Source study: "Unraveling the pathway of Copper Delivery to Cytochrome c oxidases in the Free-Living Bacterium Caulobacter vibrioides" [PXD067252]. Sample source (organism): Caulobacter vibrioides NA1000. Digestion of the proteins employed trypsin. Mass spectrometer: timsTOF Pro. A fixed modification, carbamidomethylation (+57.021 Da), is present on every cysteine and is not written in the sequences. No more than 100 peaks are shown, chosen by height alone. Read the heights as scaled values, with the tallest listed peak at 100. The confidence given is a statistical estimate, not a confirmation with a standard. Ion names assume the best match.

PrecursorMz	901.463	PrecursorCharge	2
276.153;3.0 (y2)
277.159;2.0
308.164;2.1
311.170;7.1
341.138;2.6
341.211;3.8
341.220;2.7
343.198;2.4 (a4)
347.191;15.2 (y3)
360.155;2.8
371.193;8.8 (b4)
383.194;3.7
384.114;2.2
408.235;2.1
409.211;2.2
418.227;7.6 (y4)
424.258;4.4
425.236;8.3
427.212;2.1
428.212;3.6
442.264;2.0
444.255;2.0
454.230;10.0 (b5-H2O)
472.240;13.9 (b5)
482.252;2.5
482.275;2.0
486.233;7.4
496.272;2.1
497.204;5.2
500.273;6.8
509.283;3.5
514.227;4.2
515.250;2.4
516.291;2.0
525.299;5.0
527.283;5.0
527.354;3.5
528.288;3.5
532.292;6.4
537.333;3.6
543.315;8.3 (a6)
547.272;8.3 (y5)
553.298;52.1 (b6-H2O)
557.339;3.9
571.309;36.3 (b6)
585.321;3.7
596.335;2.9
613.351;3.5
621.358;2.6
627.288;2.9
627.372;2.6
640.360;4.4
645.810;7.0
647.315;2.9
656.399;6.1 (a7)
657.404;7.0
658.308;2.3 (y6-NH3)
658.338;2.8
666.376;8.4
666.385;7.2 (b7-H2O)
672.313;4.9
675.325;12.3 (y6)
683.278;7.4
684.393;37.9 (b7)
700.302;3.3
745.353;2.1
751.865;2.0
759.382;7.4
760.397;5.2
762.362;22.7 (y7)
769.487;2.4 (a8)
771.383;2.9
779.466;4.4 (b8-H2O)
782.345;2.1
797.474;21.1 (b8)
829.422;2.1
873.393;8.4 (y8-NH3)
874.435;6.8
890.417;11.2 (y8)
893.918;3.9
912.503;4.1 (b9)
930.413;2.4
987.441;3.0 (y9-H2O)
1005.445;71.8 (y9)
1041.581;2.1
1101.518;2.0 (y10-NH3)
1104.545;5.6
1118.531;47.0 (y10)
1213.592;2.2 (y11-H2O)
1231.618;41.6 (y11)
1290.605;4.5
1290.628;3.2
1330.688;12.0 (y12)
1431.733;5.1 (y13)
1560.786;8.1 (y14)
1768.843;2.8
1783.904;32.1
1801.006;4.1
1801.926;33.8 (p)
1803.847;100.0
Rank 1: AGIETVLIDQSQEAAEK
Confidence in the match: near certain
Other contenders: none close
Molecular formula: C76H128N20O30; Bond coverage: 13 of 16; Organism: Caulobacter vibrioides; Observed mass: 1800.911 Da; Order taken from the database: A1-I3, E16-K17